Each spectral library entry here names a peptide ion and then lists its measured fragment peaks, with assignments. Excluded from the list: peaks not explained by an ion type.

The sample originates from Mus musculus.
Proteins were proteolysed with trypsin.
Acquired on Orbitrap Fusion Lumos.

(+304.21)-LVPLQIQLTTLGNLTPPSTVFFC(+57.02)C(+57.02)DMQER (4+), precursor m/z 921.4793
1773.733 <494> (y14)
1676.681 <179> (y13)
1579.629 <67> (y12)
1492.599 <61> (y11)
1393.871 <31> (b10-H2O)
1391.550 <90> (y10)
1292.481 <372> (y9)
1209.785 <149> (b8)
1145.413 <310> (y8)
1096.701 <124> (b7)
998.345 <320> (y7)
968.644 <349> (b6)
855.562 <950> (b5)
838.316 <99> (y6)
827.566 <39> (a5)
727.502 <267> (b4)
699.508 <52> (a4)
678.286 <77> (y5)
614.418 <192> (b3)
580.344 <54> (internal PLQIQ)
563.259 <211> (y4)
517.366 <1000> (b2)
489.371 <41> (a2)
482.260 <60> (internal PPSTV)
452.284 <42> (internal PLQI)
432.219 <36> (y3)
418.297 <400> (b1)
390.303 <57> (a1)
383.191 <64> (internal TPPS)
339.202 <226> (internal PLQ)
305.213 <162> (cleaved tag)
304.161 <34> (y2)
282.144 <58> (internal PPS)
242.149 <110> (internal LQ)
228.133 <38> (internal NL)
215.138 <41> (internal LT)
214.154 <30> (internal LQ-CO)
211.143 <35> (internal PL)
201.123 <30> (internal TV)
200.139 <33> (internal NL-CO)
197.128 <52> (internal VP)
195.112 <32> (internal PP)
187.143 <32> (internal LT-CO)
185.091 <50> (internal PS)
183.149 <42> (internal PL-CO)
175.118 <124> (y1)
172.071 <32> (internal GN)
120.080 <151> (imm F)
Probability correct: 99%